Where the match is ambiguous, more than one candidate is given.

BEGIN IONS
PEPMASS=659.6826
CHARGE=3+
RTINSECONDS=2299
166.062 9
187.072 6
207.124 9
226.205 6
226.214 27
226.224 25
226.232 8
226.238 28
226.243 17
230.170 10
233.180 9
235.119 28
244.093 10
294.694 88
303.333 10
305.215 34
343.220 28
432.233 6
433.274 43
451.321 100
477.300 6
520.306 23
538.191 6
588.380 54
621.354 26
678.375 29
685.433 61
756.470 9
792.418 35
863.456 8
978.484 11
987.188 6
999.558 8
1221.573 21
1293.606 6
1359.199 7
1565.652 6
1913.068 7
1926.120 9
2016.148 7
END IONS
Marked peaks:
451.321 y1
588.380 y2
294.694 y2^2
685.433 y3
343.220 y3^2
756.470 y4
999.558 y6
433.274 b1
520.306 b2
621.354 b3
678.375 b4
792.418 b5
863.456 b6
978.484 b7
1221.573 b9
187.072 AD internal
207.124 PH-CO internal
235.119 PH internal
244.093 DQ internal
305.215 cleaved tag
Ranked matches: {"[+304.2071]-QSTGNADQDAPHK[+304.2071]": "very strong"}
Chemical formula: C70[13C]14H135N21[15N]4O29 | Precursor error: +2.6 ppm | Backbone bonds with an ion: 11 of 12 | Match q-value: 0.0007 | Precursor neutral mass: 1976.026 Da | Order taken from the database: Q8-D9

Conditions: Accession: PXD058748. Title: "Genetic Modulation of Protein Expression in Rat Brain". The sample was sourced from Rattus norvegicus. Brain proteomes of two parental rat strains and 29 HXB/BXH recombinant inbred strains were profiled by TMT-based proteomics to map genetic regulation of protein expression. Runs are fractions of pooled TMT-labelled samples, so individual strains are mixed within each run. Conditions of this sample: material: whole brain. The protease here was trypsin. Run on Orbitrap Fusion, fragmented with HCD.